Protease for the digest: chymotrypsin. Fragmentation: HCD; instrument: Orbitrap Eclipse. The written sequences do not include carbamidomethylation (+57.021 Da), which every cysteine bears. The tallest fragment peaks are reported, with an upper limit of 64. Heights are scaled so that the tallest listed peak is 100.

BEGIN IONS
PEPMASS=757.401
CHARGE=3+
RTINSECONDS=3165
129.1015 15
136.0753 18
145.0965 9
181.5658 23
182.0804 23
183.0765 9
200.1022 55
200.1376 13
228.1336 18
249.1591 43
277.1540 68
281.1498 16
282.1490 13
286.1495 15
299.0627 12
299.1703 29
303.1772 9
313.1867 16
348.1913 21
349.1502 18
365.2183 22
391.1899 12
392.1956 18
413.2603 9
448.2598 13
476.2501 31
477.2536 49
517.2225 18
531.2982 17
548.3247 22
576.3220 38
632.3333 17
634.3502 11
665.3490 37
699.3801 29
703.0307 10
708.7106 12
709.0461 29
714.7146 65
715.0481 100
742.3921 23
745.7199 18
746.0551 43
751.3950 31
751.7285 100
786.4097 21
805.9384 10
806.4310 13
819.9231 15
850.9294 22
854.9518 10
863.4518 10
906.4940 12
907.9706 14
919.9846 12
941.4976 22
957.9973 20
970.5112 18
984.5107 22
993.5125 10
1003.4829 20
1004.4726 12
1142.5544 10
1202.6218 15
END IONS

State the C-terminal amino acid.
Q = glutamine.

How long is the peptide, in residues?
Number of residues: 20.

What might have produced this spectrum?
- QARTIEIEGLRGANESLERQ (firm)

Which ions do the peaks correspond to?
183.0765 [b2-NH3], 200.1022 [b2], 277.1540 [b5-NH3++], 286.1495 [y2-NH3], 303.1772 [y2], 632.3333 [y5], 634.3502 [b11++], 665.3490 [y12++], 699.3801 [b6], 714.7146 [y19+++], 715.0481 [y19+++ 13C], 751.3950 [precursor-H2O+++], 751.7285 [precursor-NH3+++], 786.4097 [y14++], 819.9231 [b15++], 850.9294 [y15++], 863.4518 [b16++], 919.9846 [b17++], 941.4976 [b8], 957.9973 [y17++], 984.5107 [b18++], 1003.4829 [y9], 1142.5544 [y10-NH3]